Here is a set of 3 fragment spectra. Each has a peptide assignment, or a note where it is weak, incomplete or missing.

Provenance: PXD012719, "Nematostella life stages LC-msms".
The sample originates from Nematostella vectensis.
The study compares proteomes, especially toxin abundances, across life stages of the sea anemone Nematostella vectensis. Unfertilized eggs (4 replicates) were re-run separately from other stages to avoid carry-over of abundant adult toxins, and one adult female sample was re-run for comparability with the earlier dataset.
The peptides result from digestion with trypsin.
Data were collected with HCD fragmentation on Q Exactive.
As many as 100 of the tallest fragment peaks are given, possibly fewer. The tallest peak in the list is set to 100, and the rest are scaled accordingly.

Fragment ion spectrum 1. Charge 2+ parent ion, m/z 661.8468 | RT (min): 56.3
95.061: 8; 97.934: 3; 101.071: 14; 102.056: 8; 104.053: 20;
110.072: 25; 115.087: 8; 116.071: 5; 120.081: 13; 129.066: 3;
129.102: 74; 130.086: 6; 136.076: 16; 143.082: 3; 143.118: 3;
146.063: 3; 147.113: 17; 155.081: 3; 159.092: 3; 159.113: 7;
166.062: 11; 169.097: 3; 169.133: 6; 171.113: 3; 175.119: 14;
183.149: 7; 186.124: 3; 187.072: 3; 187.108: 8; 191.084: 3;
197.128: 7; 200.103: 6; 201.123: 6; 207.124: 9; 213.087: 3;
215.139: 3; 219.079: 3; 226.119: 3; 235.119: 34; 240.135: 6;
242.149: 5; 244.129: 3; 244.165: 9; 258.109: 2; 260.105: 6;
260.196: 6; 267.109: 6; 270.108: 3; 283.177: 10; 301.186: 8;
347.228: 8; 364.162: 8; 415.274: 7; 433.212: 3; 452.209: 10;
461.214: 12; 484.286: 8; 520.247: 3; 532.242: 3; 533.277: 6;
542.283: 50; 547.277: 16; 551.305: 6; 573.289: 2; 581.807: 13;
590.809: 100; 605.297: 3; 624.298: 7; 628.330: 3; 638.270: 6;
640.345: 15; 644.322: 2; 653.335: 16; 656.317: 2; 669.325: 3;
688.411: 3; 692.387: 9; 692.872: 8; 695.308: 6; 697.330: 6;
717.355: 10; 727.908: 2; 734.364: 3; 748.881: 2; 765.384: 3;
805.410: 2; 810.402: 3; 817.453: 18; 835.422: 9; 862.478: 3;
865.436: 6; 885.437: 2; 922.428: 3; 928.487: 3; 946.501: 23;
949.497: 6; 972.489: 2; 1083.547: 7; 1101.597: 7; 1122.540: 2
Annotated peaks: 147.113 y1+; 260.196 y2+; 347.228 y3+; 484.286 y4+; 817.453 y7+; 946.501 y8+; 1083.547 y9+; 542.283 y9++; 590.809 y10++; 143.082 b1+; 240.135 b2+; 532.242 b9++; 129.102 y1-H2O+; 130.086 y1-NH3+; 928.487 y8-H2O+; 533.277 y9-H2O++; 581.807 y10-H2O++; 115.087 a1+; 653.335 prec-NH3++; 364.162 internal PHE; 697.330 internal PHEGYI; 102.056 Imm-E; 110.072 Imm-H; 136.076 Imm-Y
Rank 1: [Carbamyl]-VPHEGYIHSIK (80%)
Measured neutral mass: 1321.679 Da

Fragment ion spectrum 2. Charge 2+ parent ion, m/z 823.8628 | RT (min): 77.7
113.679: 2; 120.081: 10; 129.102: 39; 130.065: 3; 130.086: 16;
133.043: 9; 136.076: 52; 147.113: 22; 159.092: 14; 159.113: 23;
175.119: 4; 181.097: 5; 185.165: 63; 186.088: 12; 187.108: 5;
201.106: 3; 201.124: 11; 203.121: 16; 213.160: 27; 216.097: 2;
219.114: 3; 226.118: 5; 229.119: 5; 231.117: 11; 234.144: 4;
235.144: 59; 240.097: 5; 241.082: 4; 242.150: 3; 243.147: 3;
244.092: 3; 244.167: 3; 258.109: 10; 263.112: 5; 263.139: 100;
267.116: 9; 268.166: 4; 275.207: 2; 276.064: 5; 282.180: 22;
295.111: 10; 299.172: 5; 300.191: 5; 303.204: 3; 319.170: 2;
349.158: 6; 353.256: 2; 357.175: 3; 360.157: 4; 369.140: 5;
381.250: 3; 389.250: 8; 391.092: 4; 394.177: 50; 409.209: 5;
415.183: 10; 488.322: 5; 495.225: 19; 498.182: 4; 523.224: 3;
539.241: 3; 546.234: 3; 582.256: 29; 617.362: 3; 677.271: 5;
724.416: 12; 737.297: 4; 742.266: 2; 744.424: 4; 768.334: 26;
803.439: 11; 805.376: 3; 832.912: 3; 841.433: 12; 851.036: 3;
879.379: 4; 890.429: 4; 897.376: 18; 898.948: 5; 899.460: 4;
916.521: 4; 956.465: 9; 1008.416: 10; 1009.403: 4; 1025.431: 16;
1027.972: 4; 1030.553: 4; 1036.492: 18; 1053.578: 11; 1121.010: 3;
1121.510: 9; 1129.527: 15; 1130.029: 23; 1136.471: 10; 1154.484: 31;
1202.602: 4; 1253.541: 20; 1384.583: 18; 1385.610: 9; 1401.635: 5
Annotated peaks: 147.113 y1+; 234.144 y2+; 495.225 y4+; 582.256 y5+; 768.334 y6+; 897.376 y7+; 1025.431 y8+; 1154.484 y9+; 1384.583 y11+; 263.139 b2+; 394.177 b3+; 879.379 b7+; 1253.541 b10+; 129.102 y1-H2O+; 130.086 y1-NH3+; 1008.416 y8-NH3+; 1136.471 y9-H2O+; 235.144 a2+; 201.124 internal VE-CO; 203.121 internal MV-CO; 229.119 internal VE; 231.117 internal MV; 240.097 internal EQ-H2O; 258.109 internal EQ; 267.116 internal YM-CO; 295.111 internal YM; 357.175 internal VEQ; 360.157 internal MVE; 523.224 internal YMVE; 133.043 Imm-C(cam); 136.076 Imm-Y; 159.092 Imm-W
Rank 1: VYMVEQEWSTC[Carbamidomethyl]SK (99%)
Cleavages seen: 11 of 12
Source protein: Uncharacterized protein (NEMVEDRAFT_v1g208719, A7S971)
Protein's organism: Nematostella vectensis
Measured neutral mass: 1645.711 Da
Cleavage: one end was not made by the enzyme

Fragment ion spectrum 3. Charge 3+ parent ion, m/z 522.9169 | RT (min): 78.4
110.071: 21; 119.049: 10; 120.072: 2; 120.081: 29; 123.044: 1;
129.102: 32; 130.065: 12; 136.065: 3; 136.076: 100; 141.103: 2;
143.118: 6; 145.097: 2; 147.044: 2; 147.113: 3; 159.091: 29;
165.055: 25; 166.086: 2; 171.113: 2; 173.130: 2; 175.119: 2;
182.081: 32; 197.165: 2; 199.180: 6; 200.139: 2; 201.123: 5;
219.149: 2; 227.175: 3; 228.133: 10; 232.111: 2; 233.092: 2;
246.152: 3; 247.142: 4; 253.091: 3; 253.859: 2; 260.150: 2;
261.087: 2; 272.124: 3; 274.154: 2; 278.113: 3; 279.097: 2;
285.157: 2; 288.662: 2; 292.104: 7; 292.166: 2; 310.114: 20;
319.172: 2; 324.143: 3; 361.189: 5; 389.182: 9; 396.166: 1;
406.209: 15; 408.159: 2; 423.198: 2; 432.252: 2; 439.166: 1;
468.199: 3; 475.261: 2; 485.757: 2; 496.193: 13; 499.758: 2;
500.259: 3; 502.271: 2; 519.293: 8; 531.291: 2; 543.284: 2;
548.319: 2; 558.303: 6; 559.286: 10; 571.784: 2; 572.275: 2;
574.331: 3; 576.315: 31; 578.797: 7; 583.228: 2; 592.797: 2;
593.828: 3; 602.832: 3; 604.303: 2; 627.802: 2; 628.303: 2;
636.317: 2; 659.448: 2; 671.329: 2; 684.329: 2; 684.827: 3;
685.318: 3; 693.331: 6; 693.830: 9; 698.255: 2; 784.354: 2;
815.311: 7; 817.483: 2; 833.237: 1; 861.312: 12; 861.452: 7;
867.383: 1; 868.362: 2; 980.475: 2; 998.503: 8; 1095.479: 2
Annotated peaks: 182.081 y1+; 292.166 b2+; 406.209 b3+; 519.293 b4+; 260.150 b4++; 576.315 b5+; 288.662 b5++; 861.452 b8+; 998.503 b9+; 499.758 b9++; 592.797 b10++; 636.317 b11++; 693.331 b12++; 278.113 y2-H2O+; 279.097 y2-NH3+; 861.312 y7-NH3+; 274.154 b2-H2O+; 389.182 b3-NH3+; 502.271 b4-NH3+; 558.303 b5-H2O+; 559.286 b5-NH3+; 627.802 b11-NH3++; 684.329 b12-H2O++; 684.827 b12-NH3++; 548.319 a5+; 143.118 internal LG-CO; 171.113 internal LG; 200.139 internal NL-CO; 228.133 internal NL; 253.091 internal DH; 285.157 internal NLG; 310.114 internal GDH; 324.143 internal HW; 423.198 internal IGDH; 496.193 internal GDHW; 110.071 Imm-H; 136.076 Imm-Y; 159.091 Imm-W; 628.303 b11-NH3++ iso1; 693.830 b12++ iso1
Rank 1: KYNLGIGDHWSNY (99%)
Cleavages seen: 9 of 12
Source protein: Uncharacterized protein (NEMVEDRAFT_v1g208719, A7S971)
Protein's organism: Nematostella vectensis
Measured neutral mass: 1565.729 Da
Cleavage: one end was not made by the enzyme